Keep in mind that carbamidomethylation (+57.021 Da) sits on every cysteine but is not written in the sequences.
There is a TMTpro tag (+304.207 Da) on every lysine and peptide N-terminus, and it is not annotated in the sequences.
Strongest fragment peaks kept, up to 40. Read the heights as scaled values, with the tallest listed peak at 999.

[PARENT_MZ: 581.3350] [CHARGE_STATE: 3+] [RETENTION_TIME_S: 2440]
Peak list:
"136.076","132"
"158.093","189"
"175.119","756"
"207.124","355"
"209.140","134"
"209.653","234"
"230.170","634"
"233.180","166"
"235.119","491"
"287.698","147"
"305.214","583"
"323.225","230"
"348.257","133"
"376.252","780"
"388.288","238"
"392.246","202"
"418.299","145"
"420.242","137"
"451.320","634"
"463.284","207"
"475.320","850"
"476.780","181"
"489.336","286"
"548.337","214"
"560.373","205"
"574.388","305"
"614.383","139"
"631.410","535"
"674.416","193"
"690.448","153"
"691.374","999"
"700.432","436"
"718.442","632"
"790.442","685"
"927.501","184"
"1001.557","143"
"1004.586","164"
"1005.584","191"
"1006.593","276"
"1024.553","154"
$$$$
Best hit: AVVGSPHVSTASAVR [0.99]
Mods: only the fixed ones | Formula: C69[13C]7H129N21[15N]2O23 | Precursor error: +1.4 ppm | Intensity explained: 62% | Bonds covered: 9 of 14 | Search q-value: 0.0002 | From protein: D-lactate dehydrogenase (cytochrome) (Ldhd, Q7TPJ4) | Species: Rattus norvegicus | Measured neutral mass: 1740.983 Da
Peak annotations: 158.09 y1-NH3; 175.12 y1; 207.12 PH-CO internal; 235.12 PH internal; 305.21 cleaved tag; 348.26 a1; 376.25 b1; 475.32 b2; 476.78 b7^2; 574.39 b3; 631.41 b4; 690.45 a5; 691.37 y7; 700.43 b5-H2O; 718.44 b5; 790.44 y8; 927.50 y9; 1024.55 y10

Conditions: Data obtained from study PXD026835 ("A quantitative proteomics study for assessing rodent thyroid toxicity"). Origin (species): Rattus norvegicus. Experimental condition: strain: Wistar (RjHan:WI), male; material: liver; fraction: 1. Digestion of the proteins employed trypsin. Instrument and fragmentation method: Q Exactive HF, HCD.